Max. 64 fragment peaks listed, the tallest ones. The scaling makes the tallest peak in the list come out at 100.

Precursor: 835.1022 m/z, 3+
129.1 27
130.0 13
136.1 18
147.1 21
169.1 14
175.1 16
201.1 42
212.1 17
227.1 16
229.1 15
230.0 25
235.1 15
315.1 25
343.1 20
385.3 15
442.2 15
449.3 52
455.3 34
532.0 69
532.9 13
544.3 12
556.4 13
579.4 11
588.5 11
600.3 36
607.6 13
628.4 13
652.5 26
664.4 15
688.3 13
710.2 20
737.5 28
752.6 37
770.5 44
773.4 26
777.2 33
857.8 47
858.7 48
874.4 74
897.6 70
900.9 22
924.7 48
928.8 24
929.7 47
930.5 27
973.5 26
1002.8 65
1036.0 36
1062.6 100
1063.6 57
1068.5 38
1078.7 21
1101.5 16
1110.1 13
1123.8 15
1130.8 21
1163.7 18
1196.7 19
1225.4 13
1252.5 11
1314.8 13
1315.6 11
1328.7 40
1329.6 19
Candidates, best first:
  KSVTEDLTPIEDIPEVHPDLQK, 90%
Molecular formula: C110H179N27O39; Calculated mass: 2502.2853 Da; Share of listed intensity explained: 31%; Cleavages seen: 9 of 21
Labelled peaks: 129.1: y1-H2O, 147.1: y1, 315.1: b3, 532.0: y9^2+, 544.3: y14^3+, 588.5: y10^2+, 600.3: y5, 607.6: b11^2+, 737.5: y6, 773.4: b7, 874.4: b8, 1062.6: y9, 1063.6: y9 isotope, 1328.7: b12, 1329.6: b12 isotope

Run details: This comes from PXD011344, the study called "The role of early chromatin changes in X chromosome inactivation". Sample origin: Mus musculus. Sample conditions: strain: TX1072 female embryonic stem cell line or derived clone; material: embryonic stem cell nuclear extract; extract: anti-FLAG immunoprecipitation, on-bead digest. The protease used was trypsin. The spectra come from Orbitrap Fusion, and fragmentation was by HCD. Fragment masses are of low resolution, good to about 0.5 m/z.